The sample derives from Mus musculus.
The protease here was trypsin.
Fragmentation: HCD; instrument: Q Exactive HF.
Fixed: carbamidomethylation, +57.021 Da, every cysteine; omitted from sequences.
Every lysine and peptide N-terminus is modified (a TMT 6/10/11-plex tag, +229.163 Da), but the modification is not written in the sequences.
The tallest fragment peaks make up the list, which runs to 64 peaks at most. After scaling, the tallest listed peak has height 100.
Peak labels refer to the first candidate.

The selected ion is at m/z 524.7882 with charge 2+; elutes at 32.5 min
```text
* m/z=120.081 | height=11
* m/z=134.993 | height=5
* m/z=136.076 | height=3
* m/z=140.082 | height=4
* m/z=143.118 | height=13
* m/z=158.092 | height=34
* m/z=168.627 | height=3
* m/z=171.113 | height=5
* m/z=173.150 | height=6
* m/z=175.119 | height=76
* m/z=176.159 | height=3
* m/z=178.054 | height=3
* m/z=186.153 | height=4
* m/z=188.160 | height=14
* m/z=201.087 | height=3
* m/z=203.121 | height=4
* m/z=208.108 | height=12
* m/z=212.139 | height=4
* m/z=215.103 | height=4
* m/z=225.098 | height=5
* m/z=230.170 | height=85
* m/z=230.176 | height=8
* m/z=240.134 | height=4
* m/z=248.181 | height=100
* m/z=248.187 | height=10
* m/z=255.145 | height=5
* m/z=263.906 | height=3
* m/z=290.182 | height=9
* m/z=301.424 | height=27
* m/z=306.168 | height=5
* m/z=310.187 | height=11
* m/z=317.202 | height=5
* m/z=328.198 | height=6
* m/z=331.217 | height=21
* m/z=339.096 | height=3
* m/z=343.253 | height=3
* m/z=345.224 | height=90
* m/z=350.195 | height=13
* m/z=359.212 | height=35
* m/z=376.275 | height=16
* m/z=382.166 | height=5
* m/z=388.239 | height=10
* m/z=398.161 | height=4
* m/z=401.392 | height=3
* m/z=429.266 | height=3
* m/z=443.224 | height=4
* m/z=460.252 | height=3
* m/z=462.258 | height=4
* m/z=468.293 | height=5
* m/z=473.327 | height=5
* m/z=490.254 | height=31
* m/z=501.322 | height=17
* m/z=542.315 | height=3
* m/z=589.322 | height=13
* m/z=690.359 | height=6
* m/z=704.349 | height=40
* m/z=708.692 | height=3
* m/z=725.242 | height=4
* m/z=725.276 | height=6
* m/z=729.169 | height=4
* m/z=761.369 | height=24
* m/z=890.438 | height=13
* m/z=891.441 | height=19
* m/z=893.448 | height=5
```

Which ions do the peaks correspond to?
143.118 = internal GL-CO | 158.092 = y1-NH3 | 171.113 = internal GL | 175.119 = y1 | 215.103 = internal VD | 230.170 = tag ion | 328.198 = y3-NH3 | 331.217 = a1 | 345.224 = y3 | 359.212 = b1 | 443.224 = y4-NH3 | 460.252 = y4 | 462.258 = a2 | 490.254 = b2 | 589.322 = b3 | 690.359 = y6 | 704.349 = b4 | 761.369 = b5

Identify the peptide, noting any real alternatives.
EMVDGLR [99%]

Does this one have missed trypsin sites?
The peptide contains none.

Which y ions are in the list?
y1, y3, y4 and y6.

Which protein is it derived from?
MSL complex subunit 3 (Msl3, Q9WVG9), residues 260 to 266.